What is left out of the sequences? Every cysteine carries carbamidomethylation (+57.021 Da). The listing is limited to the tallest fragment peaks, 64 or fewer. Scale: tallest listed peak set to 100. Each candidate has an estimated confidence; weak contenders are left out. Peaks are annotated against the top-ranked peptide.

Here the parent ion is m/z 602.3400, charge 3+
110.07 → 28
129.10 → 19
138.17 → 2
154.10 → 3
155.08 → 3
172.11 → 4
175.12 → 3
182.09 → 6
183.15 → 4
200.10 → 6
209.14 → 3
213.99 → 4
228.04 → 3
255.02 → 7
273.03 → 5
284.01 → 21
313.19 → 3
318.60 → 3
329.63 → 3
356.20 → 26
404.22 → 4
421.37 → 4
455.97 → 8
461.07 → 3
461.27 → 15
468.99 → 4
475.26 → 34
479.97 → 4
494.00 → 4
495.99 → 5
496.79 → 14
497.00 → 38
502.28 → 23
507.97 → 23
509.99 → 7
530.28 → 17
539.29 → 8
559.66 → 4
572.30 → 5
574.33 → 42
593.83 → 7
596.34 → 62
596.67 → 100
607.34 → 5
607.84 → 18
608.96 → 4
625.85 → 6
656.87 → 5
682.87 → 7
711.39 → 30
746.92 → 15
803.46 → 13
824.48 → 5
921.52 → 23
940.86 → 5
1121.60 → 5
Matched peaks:
y1: 175.12
y3: 404.22
y4: 475.26
y5: 574.33
y6: 711.39
y6++: 356.20
y7: 824.48
y8: 921.52
y8++: 461.27
y9++: 496.79
y10: 1121.60
y12++: 682.87
y13++: 746.92
y14++: 803.46
y15+++: 559.66
b2: 200.10
b3: 313.19
b2-H2O: 182.09
b5-NH3: 539.29
b11-H2O++: 607.34
b11-NH3++: 607.84
b12-H2O++: 656.87
a2: 172.11
prec-H2O+++: 596.34
prec-NH3+++: 596.67
imm. H: 110.07
Plausible peptides: {"QAIKDKEAPLHVAQTR": "high, 99%"}
Formula: C78H133N25O24 | Share of listed intensity explained: 67% | Source protein: Tektin-4 (TEKT4, Q8WW24) | Protein's organism: Homo sapiens | Observed mass: 1803.998 Da

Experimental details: Organism of origin: Homo sapiens. Proteins were subjected to digestion with trypsin. Precursors were fragmented using HCD.